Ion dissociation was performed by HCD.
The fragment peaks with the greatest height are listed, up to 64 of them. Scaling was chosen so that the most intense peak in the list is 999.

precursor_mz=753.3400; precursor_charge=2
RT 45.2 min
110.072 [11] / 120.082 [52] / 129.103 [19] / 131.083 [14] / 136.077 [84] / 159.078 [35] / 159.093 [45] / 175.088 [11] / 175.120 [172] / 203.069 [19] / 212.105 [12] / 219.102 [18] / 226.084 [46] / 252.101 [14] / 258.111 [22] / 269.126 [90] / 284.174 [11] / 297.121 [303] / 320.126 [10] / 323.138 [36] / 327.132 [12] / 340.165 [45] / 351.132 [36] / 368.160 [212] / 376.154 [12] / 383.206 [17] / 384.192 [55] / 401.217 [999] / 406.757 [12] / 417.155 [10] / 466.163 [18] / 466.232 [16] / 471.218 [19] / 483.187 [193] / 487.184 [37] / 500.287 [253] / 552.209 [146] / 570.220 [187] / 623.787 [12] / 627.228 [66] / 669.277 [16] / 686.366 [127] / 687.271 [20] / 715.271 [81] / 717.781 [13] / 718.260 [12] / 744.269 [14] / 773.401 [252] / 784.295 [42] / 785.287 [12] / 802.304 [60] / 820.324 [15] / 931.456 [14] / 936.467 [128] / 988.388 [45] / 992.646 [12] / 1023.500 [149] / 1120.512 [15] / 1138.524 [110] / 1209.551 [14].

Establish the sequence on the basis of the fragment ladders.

Charge 2+ and m/z 753.3400 put the neutral mass of the precursor at 1504.665 Da.

y series, read from the C-terminus, starting from water plus a proton (19.018):
y1 175.120: +156.102 = R
y3 401.217: +226.097 = a gap, perhaps E + P
y4 500.287: +99.070 = V
y5 686.366: +186.079 = W
y6 773.401: +87.035 = S
y7 936.467: +163.066 = Y
y8 1023.500: +87.033 = S
y9 1138.524: +115.024 = D
y10 1209.551: +71.027 = A
From the last y ion up to MH+: 296.12 = an unassigned stretch

b-ion ladder, read starting at the N-terminus, from a single proton (1.007):
b ion 226.084: +225.077 = an unassigned stretch
b ion 297.121: +71.037 = A
b ion 368.160: +71.039 = A
b ion 483.187: +115.027 = D
b ion 570.220: +87.033 = S
b ion 820.324: +250.104 = a gap, perhaps S + Y

That gives <gap 225.077>AADSYSWV<gap 226.097>R; these steps do not settle the rest.

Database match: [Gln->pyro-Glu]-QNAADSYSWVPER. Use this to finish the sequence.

225.077: [Gln->pyro-Glu]-QN, 225.075 by calculation
226.097: PE, 226.095 by calculation
Calculated mass 1504.658 Da; observed 1504.665 Da.

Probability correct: 0.99
Peak labels:
Y immonium 136.077
W immonium 159.093
y1 175.120
DS internal 203.069
b2 226.084
AAD internal 258.111
a3 269.126
b3 297.121
a4 340.165
b4-NH3 351.132
b4 368.160
y3-H2O 383.206
y3-NH3 384.192
y3 401.217
b5-NH3 466.163
b5 483.187
y4 500.287
b6-H2O 552.209
b6 570.220
y5 686.366
b7-H2O 715.271
y6 773.401
b8-H2O 802.304
b8 820.324
y7 936.467
b9-H2O 988.388
y8 1023.500
y9-H2O 1120.512
y9 1138.524
y10 1209.551